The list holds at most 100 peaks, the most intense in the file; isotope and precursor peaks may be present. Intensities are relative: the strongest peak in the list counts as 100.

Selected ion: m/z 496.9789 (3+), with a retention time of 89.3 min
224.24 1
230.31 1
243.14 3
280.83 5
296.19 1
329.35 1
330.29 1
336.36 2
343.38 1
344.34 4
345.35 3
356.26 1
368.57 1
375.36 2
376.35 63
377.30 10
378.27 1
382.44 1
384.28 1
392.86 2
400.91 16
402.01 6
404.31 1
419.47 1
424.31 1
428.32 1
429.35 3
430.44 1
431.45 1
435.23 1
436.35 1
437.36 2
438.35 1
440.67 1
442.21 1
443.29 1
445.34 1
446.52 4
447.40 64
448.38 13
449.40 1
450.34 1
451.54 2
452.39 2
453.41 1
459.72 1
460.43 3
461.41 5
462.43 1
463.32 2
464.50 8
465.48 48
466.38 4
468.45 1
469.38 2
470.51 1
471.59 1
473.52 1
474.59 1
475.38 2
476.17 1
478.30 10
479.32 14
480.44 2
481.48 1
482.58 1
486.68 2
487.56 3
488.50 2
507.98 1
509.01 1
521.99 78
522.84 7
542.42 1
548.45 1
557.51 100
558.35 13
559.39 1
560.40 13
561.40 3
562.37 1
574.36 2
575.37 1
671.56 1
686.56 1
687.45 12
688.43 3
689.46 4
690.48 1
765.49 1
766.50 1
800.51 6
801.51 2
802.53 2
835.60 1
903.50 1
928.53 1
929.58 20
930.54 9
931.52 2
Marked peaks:
376.35 → y1
447.40 → y2
560.40 → y3
280.83 → y3^2
689.46 → y4
574.36 → b3
687.45 → b4
344.34 → b4^2
800.51 → b5
400.91 → b5^2
929.58 → b6
465.48 → b6^2
521.99 → b7^2
557.51 → b8^2
429.35 → y2-H2O
377.30 → y1 iso1
430.44 → y2-H2O iso1
448.38 → y2 iso1
561.40 → y3 iso1
575.37 → b3 iso1
688.43 → b4 iso1
690.48 → y4 iso1
801.51 → b5 iso1
930.54 → b6 iso1
First choice: (+229.16)-VNMILELAK(+229.16) - confident, 99%
Mods: a TMT 6/10/11-plex tag on the N-terminus and a TMT 6/10/11-plex tag on K9
Molecular formula: C62[13C]8H123N13[15N]2O17S
Monoisotopic mass: 1487.9151 Da
Mass error: -0.2 ppm
Bond coverage: 6 of 8
Precursor neutral mass: 1487.915 Da
Residues whose order the peaks leave open: V1-M3

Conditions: The specimen is from Synechococcus elongatus PCC 7942 = FACHB-805. The sample: strain: PCC 7942; time: dusk; extract: soluble supernatant fraction. The protease used was trypsin. Which instrument and fragmentation? Orbitrap Fusion Lumos and CID. Fragment masses are of low resolution, good to about 0.5 m/z.